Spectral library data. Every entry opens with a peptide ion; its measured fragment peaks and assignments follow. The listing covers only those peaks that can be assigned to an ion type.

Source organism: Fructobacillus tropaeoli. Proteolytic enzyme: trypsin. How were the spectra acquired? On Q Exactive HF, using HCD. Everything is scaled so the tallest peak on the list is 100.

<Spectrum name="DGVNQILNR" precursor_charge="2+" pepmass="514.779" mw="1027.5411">
<peak_list>
<p mz="72.081" y="100.0" ion="immonium V"/>
<p mz="86.097" y="33.4" ion="immonium L/I"/>
<p mz="402.246" y="21.3" ion="y3"/>
<p mz="175.119" y="10.2" ion="y1"/>
<p mz="88.040" y="8.9" ion="a1"/>
<p mz="289.161" y="8.2" ion="y2"/>
<p mz="757.433" y="8.1" ion="y6"/>
<p mz="643.386" y="6.2" ion="y5"/>
<p mz="272.125" y="6.1" ion="b3"/>
<p mz="173.056" y="5.5" ion="b2"/>
<p mz="244.129" y="5.3" ion="a3"/>
<p mz="243.107" y="4.5" ion="NQ internal"/>
<p mz="87.056" y="3.7" ion="immonium N"/>
<p mz="84.045" y="2.8" ion="immonium Q-NH3"/>
</peak_list>
</Spectrum>
Chance of being right: 99%

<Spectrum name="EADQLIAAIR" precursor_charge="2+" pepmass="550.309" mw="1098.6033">
<peak_list>
<p mz="430.277" y="100.0" ion="y4"/>
<p mz="543.361" y="79.7" ion="y5"/>
<p mz="86.097" y="69.0" ion="immonium L/I"/>
<p mz="175.119" y="36.9" ion="y1"/>
<p mz="244.092" y="36.9" ion="DQ internal"/>
<p mz="656.443" y="35.3" ion="y6"/>
<p mz="426.161" y="35.2" ion="b4-H2O"/>
<p mz="315.130" y="30.8" ion="ADQ internal"/>
<p mz="173.092" y="30.4" ion="a2"/>
<p mz="298.103" y="29.1" ion="b3-H2O"/>
<p mz="183.076" y="24.9" ion="b2-H2O"/>
<p mz="101.071" y="24.3" ion="immonium Q"/>
<p mz="359.240" y="22.9" ion="y3"/>
<p mz="84.045" y="22.5" ion="immonium E-H2O"/>
<p mz="88.040" y="22.1" ion="immonium D"/>
<p mz="102.055" y="14.5" ion="a1"/>
<p mz="201.088" y="11.5" ion="b2"/>
<p mz="288.203" y="9.8" ion="y2"/>
<p mz="539.247" y="8.6" ion="b5-H2O"/>
<p mz="271.176" y="8.4" ion="y2-NH3"/>
</peak_list>
</Spectrum>
Chance of being right: 99%